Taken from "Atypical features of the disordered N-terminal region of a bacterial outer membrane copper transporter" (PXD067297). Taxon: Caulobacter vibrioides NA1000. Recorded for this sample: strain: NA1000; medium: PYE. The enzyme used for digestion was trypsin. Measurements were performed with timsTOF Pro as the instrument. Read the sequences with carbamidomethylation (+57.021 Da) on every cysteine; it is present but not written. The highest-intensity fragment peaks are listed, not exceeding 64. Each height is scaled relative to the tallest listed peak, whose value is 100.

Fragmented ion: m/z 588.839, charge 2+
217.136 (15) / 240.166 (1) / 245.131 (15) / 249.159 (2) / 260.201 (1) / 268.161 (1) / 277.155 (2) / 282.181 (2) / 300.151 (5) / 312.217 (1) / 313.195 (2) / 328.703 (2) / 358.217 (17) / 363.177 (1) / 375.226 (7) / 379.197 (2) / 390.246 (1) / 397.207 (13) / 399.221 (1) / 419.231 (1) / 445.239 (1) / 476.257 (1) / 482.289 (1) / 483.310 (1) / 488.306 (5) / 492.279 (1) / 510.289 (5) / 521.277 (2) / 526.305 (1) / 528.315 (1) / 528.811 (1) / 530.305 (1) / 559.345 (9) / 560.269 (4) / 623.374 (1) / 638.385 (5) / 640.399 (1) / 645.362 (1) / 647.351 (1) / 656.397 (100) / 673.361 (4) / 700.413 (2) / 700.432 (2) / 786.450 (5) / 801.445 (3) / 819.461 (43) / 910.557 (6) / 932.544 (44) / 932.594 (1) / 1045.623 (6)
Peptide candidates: {"MILYPAIDLK": 0.99}
Elemental formula: C56H93N11O14S
Matched intensity: 84%
From protein: 1-(5-phosphoribosyl)-5-[(5-phosphoribosylamino)methylideneamino] imidazole-4-carboxamide isomerase (hisA, Q9A230)
Protein positions: 1-10
Precursor neutral mass: 1175.663 Da
What each peak is:
260.201  y2
375.226  y3
488.306  y4
559.345  y5
656.397  y6
328.703  y6^2
819.461  y7
932.544  y8
1045.623  y9
245.131  b2
358.217  b3
521.277  b4
638.385  y6-18
801.445  y7-18
217.136  a2
249.159  int. LY-28
277.155  int. LY
282.181  int. PAI
397.207  int. PAID
510.289  int. PAIDL